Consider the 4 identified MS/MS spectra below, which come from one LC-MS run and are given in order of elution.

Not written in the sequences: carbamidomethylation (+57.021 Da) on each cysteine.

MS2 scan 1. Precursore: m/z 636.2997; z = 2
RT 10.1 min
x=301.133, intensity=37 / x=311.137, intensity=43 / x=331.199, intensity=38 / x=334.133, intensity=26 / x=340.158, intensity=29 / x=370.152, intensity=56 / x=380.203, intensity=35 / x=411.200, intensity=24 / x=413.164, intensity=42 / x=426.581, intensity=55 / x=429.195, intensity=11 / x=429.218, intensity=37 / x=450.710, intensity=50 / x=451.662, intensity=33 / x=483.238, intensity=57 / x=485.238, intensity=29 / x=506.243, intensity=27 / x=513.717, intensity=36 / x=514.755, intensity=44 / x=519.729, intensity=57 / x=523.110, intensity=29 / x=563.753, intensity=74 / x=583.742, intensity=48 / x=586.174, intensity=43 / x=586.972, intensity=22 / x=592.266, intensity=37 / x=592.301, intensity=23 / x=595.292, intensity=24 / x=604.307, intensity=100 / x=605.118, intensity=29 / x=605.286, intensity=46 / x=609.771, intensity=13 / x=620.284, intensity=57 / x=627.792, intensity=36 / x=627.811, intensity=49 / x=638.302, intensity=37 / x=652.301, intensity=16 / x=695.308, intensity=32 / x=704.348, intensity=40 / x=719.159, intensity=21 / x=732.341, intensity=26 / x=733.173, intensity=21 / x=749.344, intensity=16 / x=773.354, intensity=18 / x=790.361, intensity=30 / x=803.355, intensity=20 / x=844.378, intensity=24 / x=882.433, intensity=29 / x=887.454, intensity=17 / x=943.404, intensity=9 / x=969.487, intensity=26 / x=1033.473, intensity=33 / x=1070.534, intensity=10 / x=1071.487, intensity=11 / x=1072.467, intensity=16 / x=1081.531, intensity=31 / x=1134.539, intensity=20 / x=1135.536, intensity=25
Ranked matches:
#1 HTMLHEQM(ox)TK - 90%
Chemical formula: C52H86N16O17S2
Observed mass: 1270.585 Da
Stretches of unproven order: Q7-K10
What each peak is:
x=301.133, intensity=37, ion=unassigned / x=311.137, intensity=43, ion=unassigned / x=331.199, intensity=38, ion=y3-CH4SO+ / x=334.133, intensity=26, ion=unassigned / x=340.158, intensity=29, ion=unassigned / x=370.152, intensity=56, ion=b3+ / x=380.203, intensity=35, ion=unassigned / x=411.200, intensity=24, ion=unassigned / x=413.164, intensity=42, ion=unassigned / x=426.581, intensity=55, ion=unassigned / x=429.195, intensity=11, ion=unassigned / x=429.218, intensity=37, ion=unassigned / x=450.710, intensity=50, ion=unassigned / x=451.662, intensity=33, ion=unassigned / x=483.238, intensity=57, ion=b4+ / x=485.238, intensity=29, ion=unassigned / x=506.243, intensity=27, ion=unassigned / x=513.717, intensity=36, ion=unassigned / x=514.755, intensity=44, ion=unassigned / x=519.729, intensity=57, ion=unassigned / x=523.110, intensity=29, ion=unassigned / x=563.753, intensity=74, ion=unassigned / x=583.742, intensity=48, ion=unassigned / x=586.174, intensity=43, ion=unassigned / x=586.972, intensity=22, ion=unassigned / x=592.266, intensity=37, ion=unassigned / x=592.301, intensity=23, ion=unassigned / x=595.292, intensity=24, ion=unassigned / x=604.307, intensity=100, ion=unassigned / x=605.118, intensity=29, ion=unassigned / x=605.286, intensity=46, ion=unassigned / x=609.771, intensity=13, ion=unassigned / x=620.284, intensity=57, ion=unassigned / x=627.792, intensity=36, ion=precursor-NH3++ / x=627.811, intensity=49, ion=unassigned / x=638.302, intensity=37, ion=unassigned / x=652.301, intensity=16, ion=y5+ / x=695.308, intensity=32, ion=unassigned / x=704.348, intensity=40, ion=unassigned / x=719.159, intensity=21, ion=unassigned / x=732.341, intensity=26, ion=unassigned / x=733.173, intensity=21, ion=unassigned / x=749.344, intensity=16, ion=b6+ / x=773.354, intensity=18, ion=unassigned / x=790.361, intensity=30, ion=unassigned / x=803.355, intensity=20, ion=unassigned / x=844.378, intensity=24, ion=unassigned / x=882.433, intensity=29, ion=unassigned / x=887.454, intensity=17, ion=unassigned / x=943.404, intensity=9, ion=unassigned / x=969.487, intensity=26, ion=y8-CH4SO+ / x=1033.473, intensity=33, ion=y8+ / x=1070.534, intensity=10, ion=y9-CH4SO+ / x=1071.487, intensity=11, ion=unassigned / x=1072.467, intensity=16, ion=unassigned / x=1081.531, intensity=31, ion=unassigned / x=1134.539, intensity=20, ion=y9+ / x=1135.536, intensity=25, ion=y9+ iso1

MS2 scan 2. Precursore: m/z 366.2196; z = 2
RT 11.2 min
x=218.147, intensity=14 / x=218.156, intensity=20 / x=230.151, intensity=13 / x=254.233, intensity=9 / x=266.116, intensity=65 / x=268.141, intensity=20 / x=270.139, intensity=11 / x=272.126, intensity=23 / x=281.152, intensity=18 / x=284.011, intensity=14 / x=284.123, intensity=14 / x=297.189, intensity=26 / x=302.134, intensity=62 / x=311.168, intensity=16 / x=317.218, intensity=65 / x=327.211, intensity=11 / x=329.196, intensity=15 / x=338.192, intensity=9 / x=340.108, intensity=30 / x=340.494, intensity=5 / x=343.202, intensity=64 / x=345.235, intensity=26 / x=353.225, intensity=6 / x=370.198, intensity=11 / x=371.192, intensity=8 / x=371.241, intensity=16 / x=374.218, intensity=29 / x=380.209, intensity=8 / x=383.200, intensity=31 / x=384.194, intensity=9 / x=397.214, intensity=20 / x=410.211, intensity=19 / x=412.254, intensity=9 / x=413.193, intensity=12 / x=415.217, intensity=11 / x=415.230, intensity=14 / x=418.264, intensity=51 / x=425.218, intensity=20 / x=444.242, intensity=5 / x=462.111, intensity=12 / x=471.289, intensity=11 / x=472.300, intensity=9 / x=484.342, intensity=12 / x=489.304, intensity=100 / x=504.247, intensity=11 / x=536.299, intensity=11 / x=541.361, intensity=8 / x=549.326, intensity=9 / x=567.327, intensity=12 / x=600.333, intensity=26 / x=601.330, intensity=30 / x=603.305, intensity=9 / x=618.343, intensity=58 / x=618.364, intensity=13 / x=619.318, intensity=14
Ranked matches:
#1 LEATVAK - 99%
Chemical formula: C32H58N8O11
Observed mass: 730.425 Da
Stretches of unproven order: A6-K7
What each peak is:
x=218.147, intensity=14, ion=y2+ / x=218.156, intensity=20, ion=unassigned / x=230.151, intensity=13, ion=unassigned / x=254.233, intensity=9, ion=unassigned / x=266.116, intensity=65, ion=unassigned / x=268.141, intensity=20, ion=unassigned / x=270.139, intensity=11, ion=unassigned / x=272.126, intensity=23, ion=unassigned / x=281.152, intensity=18, ion=unassigned / x=284.011, intensity=14, ion=unassigned / x=284.123, intensity=14, ion=internal EAT-H2O / x=297.189, intensity=26, ion=unassigned / x=302.134, intensity=62, ion=internal EAT / x=311.168, intensity=16, ion=unassigned / x=317.218, intensity=65, ion=y3+ / x=327.211, intensity=11, ion=unassigned / x=329.196, intensity=15, ion=unassigned / x=338.192, intensity=9, ion=unassigned / x=340.108, intensity=30, ion=unassigned / x=340.494, intensity=5, ion=unassigned / x=343.202, intensity=64, ion=unassigned / x=345.235, intensity=26, ion=unassigned / x=353.225, intensity=6, ion=unassigned / x=370.198, intensity=11, ion=unassigned / x=371.192, intensity=8, ion=unassigned / x=371.241, intensity=16, ion=unassigned / x=374.218, intensity=29, ion=unassigned / x=380.209, intensity=8, ion=unassigned / x=383.200, intensity=31, ion=unassigned / x=384.194, intensity=9, ion=unassigned / x=397.214, intensity=20, ion=unassigned / x=410.211, intensity=19, ion=unassigned / x=412.254, intensity=9, ion=unassigned / x=413.193, intensity=12, ion=unassigned / x=415.217, intensity=11, ion=b4+ / x=415.230, intensity=14, ion=unassigned / x=418.264, intensity=51, ion=y4+ / x=425.218, intensity=20, ion=unassigned / x=444.242, intensity=5, ion=unassigned / x=462.111, intensity=12, ion=unassigned / x=471.289, intensity=11, ion=y5-H2O+ / x=472.300, intensity=9, ion=unassigned / x=484.342, intensity=12, ion=unassigned / x=489.304, intensity=100, ion=y5+ / x=504.247, intensity=11, ion=unassigned / x=536.299, intensity=11, ion=unassigned / x=541.361, intensity=8, ion=unassigned / x=549.326, intensity=9, ion=unassigned / x=567.327, intensity=12, ion=unassigned / x=600.333, intensity=26, ion=y6-H2O+ / x=601.330, intensity=30, ion=unassigned / x=603.305, intensity=9, ion=unassigned / x=618.343, intensity=58, ion=y6+ / x=618.364, intensity=13, ion=unassigned / x=619.318, intensity=14, ion=unassigned

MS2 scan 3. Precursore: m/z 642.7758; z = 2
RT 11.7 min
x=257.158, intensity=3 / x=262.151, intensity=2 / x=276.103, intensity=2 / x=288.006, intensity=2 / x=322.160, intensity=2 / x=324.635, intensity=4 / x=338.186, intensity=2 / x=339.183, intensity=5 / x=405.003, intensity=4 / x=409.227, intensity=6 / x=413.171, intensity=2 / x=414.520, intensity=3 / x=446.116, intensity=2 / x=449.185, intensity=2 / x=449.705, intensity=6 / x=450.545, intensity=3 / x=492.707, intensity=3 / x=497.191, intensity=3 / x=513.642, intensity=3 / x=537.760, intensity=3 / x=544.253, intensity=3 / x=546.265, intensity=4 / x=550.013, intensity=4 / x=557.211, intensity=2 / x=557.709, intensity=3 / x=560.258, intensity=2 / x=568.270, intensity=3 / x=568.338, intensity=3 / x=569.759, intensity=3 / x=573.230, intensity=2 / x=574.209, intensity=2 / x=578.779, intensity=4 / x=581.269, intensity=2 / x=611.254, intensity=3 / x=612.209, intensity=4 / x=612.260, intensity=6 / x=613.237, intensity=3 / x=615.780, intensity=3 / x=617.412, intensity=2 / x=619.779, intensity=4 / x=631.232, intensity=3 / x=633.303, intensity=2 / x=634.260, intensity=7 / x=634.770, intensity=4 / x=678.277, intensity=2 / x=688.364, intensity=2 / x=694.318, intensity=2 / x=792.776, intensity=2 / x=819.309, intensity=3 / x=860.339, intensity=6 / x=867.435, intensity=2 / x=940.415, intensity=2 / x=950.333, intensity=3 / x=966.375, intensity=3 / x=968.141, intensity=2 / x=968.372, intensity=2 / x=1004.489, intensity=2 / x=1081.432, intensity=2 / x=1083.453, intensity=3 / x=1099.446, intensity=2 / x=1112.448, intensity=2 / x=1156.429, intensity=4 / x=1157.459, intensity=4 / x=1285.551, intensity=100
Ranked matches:
#1 KGCNMGPDSYR - 90%
Chemical formula: C51H81N17O18S2
Observed mass: 1283.537 Da
Stretches of unproven order: C3-M5, P7-D8, Y10-R11
What each peak is:
x=257.158, intensity=3, ion=unassigned / x=262.151, intensity=2, ion=unassigned / x=276.103, intensity=2, ion=unassigned / x=288.006, intensity=2, ion=unassigned / x=322.160, intensity=2, ion=unassigned / x=324.635, intensity=4, ion=b6++ / x=338.186, intensity=2, ion=y2+ / x=339.183, intensity=5, ion=unassigned / x=405.003, intensity=4, ion=unassigned / x=409.227, intensity=6, ion=unassigned / x=413.171, intensity=2, ion=unassigned / x=414.520, intensity=3, ion=unassigned / x=446.116, intensity=2, ion=unassigned / x=449.185, intensity=2, ion=unassigned / x=449.705, intensity=6, ion=unassigned / x=450.545, intensity=3, ion=unassigned / x=492.707, intensity=3, ion=unassigned / x=497.191, intensity=3, ion=unassigned / x=513.642, intensity=3, ion=unassigned / x=537.760, intensity=3, ion=unassigned / x=544.253, intensity=3, ion=unassigned / x=546.265, intensity=4, ion=unassigned / x=550.013, intensity=4, ion=unassigned / x=557.211, intensity=2, ion=unassigned / x=557.709, intensity=3, ion=unassigned / x=560.258, intensity=2, ion=unassigned / x=568.270, intensity=3, ion=unassigned / x=568.338, intensity=3, ion=unassigned / x=569.759, intensity=3, ion=unassigned / x=573.230, intensity=2, ion=b5-H2O+ / x=574.209, intensity=2, ion=b5-NH3+ / x=578.779, intensity=4, ion=unassigned / x=581.269, intensity=2, ion=unassigned / x=611.254, intensity=3, ion=unassigned / x=612.209, intensity=4, ion=unassigned / x=612.260, intensity=6, ion=unassigned / x=613.237, intensity=3, ion=unassigned / x=615.780, intensity=3, ion=unassigned / x=617.412, intensity=2, ion=unassigned / x=619.779, intensity=4, ion=unassigned / x=631.232, intensity=3, ion=b6-NH3+ / x=633.303, intensity=2, ion=unassigned / x=634.260, intensity=7, ion=precursor-NH3++ / x=634.770, intensity=4, ion=unassigned / x=678.277, intensity=2, ion=unassigned / x=688.364, intensity=2, ion=unassigned / x=694.318, intensity=2, ion=y6+ / x=792.776, intensity=2, ion=unassigned / x=819.309, intensity=3, ion=unassigned / x=860.339, intensity=6, ion=b8+ / x=867.435, intensity=2, ion=unassigned / x=940.415, intensity=2, ion=unassigned / x=950.333, intensity=3, ion=unassigned / x=966.375, intensity=3, ion=unassigned / x=968.141, intensity=2, ion=unassigned / x=968.372, intensity=2, ion=unassigned / x=1004.489, intensity=2, ion=unassigned / x=1081.432, intensity=2, ion=y9-H2O+ / x=1083.453, intensity=3, ion=unassigned / x=1099.446, intensity=2, ion=y9+ / x=1112.448, intensity=2, ion=unassigned / x=1156.429, intensity=4, ion=y10+ / x=1157.459, intensity=4, ion=unassigned / x=1285.551, intensity=100, ion=unassigned

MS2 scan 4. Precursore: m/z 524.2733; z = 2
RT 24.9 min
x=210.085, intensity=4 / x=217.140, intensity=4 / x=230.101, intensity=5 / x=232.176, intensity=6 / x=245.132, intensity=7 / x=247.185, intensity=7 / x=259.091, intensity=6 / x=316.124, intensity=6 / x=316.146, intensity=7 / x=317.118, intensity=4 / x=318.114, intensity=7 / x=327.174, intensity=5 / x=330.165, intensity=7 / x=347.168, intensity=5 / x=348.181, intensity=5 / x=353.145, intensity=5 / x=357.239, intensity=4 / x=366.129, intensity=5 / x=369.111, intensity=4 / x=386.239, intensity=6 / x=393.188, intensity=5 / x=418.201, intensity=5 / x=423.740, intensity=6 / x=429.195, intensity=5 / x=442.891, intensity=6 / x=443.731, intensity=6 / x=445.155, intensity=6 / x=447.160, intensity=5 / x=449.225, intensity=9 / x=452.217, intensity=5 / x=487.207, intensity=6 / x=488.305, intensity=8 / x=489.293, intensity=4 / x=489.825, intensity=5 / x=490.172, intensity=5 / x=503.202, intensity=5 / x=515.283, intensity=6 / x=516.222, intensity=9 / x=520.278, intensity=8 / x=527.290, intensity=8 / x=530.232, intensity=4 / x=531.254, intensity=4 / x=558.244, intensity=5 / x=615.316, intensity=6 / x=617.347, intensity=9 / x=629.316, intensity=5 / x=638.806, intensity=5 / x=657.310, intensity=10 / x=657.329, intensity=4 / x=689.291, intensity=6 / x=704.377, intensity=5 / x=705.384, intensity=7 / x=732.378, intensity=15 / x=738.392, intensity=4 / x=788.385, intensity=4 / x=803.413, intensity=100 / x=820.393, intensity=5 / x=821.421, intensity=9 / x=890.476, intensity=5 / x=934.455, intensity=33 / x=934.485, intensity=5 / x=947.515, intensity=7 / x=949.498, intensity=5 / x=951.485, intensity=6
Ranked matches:
#1 LMADEEIVK - 99%
Chemical formula: C45H78N10O16S
Observed mass: 1046.532 Da
Stretches of unproven order: E6-K9
What each peak is:
x=210.085, intensity=4, ion=unassigned / x=217.140, intensity=4, ion=a2+ / x=230.101, intensity=5, ion=unassigned / x=232.176, intensity=6, ion=unassigned / x=245.132, intensity=7, ion=b2+ / x=247.185, intensity=7, ion=unassigned / x=259.091, intensity=6, ion=unassigned / x=316.124, intensity=6, ion=unassigned / x=316.146, intensity=7, ion=unassigned / x=317.118, intensity=4, ion=unassigned / x=318.114, intensity=7, ion=internal MAD / x=327.174, intensity=5, ion=unassigned / x=330.165, intensity=7, ion=unassigned / x=347.168, intensity=5, ion=unassigned / x=348.181, intensity=5, ion=unassigned / x=353.145, intensity=5, ion=unassigned / x=357.239, intensity=4, ion=unassigned / x=366.129, intensity=5, ion=unassigned / x=369.111, intensity=4, ion=unassigned / x=386.239, intensity=6, ion=unassigned / x=393.188, intensity=5, ion=unassigned / x=418.201, intensity=5, ion=unassigned / x=423.740, intensity=6, ion=unassigned / x=429.195, intensity=5, ion=unassigned / x=442.891, intensity=6, ion=unassigned / x=443.731, intensity=6, ion=unassigned / x=445.155, intensity=6, ion=internal ADEE / x=447.160, intensity=5, ion=unassigned / x=449.225, intensity=9, ion=unassigned / x=452.217, intensity=5, ion=unassigned / x=487.207, intensity=6, ion=internal DEEI / x=488.305, intensity=8, ion=y4+ / x=489.293, intensity=4, ion=unassigned / x=489.825, intensity=5, ion=unassigned / x=490.172, intensity=5, ion=unassigned / x=503.202, intensity=5, ion=unassigned / x=515.283, intensity=6, ion=unassigned / x=516.222, intensity=9, ion=unassigned / x=520.278, intensity=8, ion=unassigned / x=527.290, intensity=8, ion=unassigned / x=530.232, intensity=4, ion=unassigned / x=531.254, intensity=4, ion=unassigned / x=558.244, intensity=5, ion=unassigned / x=615.316, intensity=6, ion=unassigned / x=617.347, intensity=9, ion=y5+ / x=629.316, intensity=5, ion=unassigned / x=638.806, intensity=5, ion=unassigned / x=657.310, intensity=10, ion=unassigned / x=657.329, intensity=4, ion=unassigned / x=689.291, intensity=6, ion=unassigned / x=704.377, intensity=5, ion=unassigned / x=705.384, intensity=7, ion=unassigned / x=732.378, intensity=15, ion=y6+ / x=738.392, intensity=4, ion=unassigned / x=788.385, intensity=4, ion=unassigned / x=803.413, intensity=100, ion=y7+ / x=820.393, intensity=5, ion=unassigned / x=821.421, intensity=9, ion=unassigned / x=890.476, intensity=5, ion=unassigned / x=934.455, intensity=33, ion=y8+ / x=934.485, intensity=5, ion=unassigned / x=947.515, intensity=7, ion=unassigned / x=949.498, intensity=5, ion=unassigned / x=951.485, intensity=6, ion=unassigned

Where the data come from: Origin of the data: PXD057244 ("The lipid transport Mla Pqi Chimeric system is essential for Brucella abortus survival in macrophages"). This one is from Brucella abortus. The sample: material: cell lysate; extract: Strep-tag affinity pull-down of MpcA (MagStrep XT beads). The digesting enzyme was trypsin. Measurements were performed with timsTOF Pro as the instrument.